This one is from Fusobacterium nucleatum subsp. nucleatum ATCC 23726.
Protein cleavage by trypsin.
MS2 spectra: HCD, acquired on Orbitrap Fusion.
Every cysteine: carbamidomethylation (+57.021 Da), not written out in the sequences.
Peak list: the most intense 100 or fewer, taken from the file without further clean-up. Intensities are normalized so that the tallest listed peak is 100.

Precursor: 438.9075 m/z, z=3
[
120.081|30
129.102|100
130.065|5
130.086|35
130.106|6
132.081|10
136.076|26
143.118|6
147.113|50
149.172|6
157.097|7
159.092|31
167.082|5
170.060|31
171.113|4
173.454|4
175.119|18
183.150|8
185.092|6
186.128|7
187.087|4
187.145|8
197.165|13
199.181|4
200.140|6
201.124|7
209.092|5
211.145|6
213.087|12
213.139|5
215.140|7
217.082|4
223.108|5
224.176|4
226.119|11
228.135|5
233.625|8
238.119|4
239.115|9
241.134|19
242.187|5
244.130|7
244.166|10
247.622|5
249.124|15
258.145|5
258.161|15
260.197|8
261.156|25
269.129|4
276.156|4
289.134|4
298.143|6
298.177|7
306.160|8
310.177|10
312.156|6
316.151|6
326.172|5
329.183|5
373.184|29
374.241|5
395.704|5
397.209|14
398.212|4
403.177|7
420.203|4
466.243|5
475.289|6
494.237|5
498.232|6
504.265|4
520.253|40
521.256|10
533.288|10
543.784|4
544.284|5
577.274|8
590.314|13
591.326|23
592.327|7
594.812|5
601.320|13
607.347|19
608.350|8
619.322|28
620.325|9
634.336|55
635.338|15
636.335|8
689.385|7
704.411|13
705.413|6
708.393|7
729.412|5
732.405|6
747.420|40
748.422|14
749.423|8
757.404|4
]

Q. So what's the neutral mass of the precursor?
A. Subtract 1.00728 from the m/z and multiply the result by 3: 1313.701 Da.

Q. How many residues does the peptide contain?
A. Peptide length = 12 residues.

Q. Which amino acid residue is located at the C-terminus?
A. Lysine (K)

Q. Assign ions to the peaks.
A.
* 129.102 = y1-H2O
* 130.086 = y1-NH3
* 130.106 = y1-H2O iso1
* 136.076 = Imm-Y
* 147.113 = y1
* 183.150 = a2
* 211.145 = b2
* 298.177 = b3
* 310.177 = y2
* 397.209 = y3
* 398.212 = y3 iso1
* 543.784 = y10-H2O(2+)
* 544.284 = y10-H2O(2+) iso1
* 590.314 = y5-NH3
* 601.320 = y11(2+)
* 607.347 = y5
* 608.350 = y5 iso1
* 708.393 = y6

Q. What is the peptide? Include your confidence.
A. IPSATHTPISYK (99%)
Probable co-eluting peptide: RTDFVLK (2+), giving y2 260.197, b3 373.184, b4 520.253, b5 619.322, b6 732.405